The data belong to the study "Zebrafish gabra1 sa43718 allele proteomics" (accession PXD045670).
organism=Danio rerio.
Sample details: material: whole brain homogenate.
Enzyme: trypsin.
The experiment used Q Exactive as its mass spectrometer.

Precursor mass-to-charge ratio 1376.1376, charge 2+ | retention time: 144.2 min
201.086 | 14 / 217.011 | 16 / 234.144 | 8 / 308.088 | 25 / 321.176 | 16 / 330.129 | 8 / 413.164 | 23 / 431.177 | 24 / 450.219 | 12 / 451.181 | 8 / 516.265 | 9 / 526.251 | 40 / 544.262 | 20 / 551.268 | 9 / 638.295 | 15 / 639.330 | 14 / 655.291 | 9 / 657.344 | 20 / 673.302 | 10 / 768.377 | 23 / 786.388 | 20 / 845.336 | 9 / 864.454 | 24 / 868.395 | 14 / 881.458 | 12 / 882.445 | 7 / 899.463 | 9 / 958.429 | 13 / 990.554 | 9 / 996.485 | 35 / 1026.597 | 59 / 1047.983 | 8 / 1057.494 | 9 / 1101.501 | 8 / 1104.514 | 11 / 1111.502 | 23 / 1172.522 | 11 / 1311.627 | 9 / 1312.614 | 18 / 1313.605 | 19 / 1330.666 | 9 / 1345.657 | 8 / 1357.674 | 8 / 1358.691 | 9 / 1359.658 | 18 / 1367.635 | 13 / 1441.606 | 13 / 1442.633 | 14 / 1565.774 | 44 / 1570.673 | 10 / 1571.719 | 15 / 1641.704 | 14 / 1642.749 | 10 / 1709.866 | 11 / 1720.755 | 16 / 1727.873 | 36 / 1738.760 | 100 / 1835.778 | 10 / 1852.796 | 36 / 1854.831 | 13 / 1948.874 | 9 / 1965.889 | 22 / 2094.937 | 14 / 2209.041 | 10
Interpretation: AEETILELNPAENTDDKTESTESSK [99%]
Modifications: none | Elemental formula: C112H183N29O51 | Calculated monoisotopic mass: 2750.2618 Da | Mass error: -0.4 ppm | Matched intensity: 59% | Backbone bonds with an ion: 19 of 24 | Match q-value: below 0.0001 | Measured neutral mass: 2750.261 Da | Order not fixed by the main ion series: A1-E2, N13-D15, T18-E19, S24-K25
Annotation: b2 (201.09), y2 (234.14), y3 (321.18), b3 (330.13), b4-H2O (413.16), b4 (431.18), y4 (450.22), a5 (516.27), b5-H2O (526.25), b5 (544.26), y5 (551.27), y6 (638.30), b6-H2O (639.33), y12-H2O++ (655.29), b6 (657.34), b7-H2O (768.38), b7 (786.39), y8 (868.40), b8-H2O (881.46), b8 (899.46), y9 (996.49), y19++ (1047.98), b19++ (1057.49), y20++ (1104.51), y10 (1111.50), prec-NH3++ (1367.64), y13 (1441.61), y14 (1570.67), y15 (1641.70), y16-H2O (1720.76), y16 (1738.76), y17-NH3 (1835.78), y17 (1852.80), y18-NH3 (1948.87), y18 (1965.89), y19 (2094.94)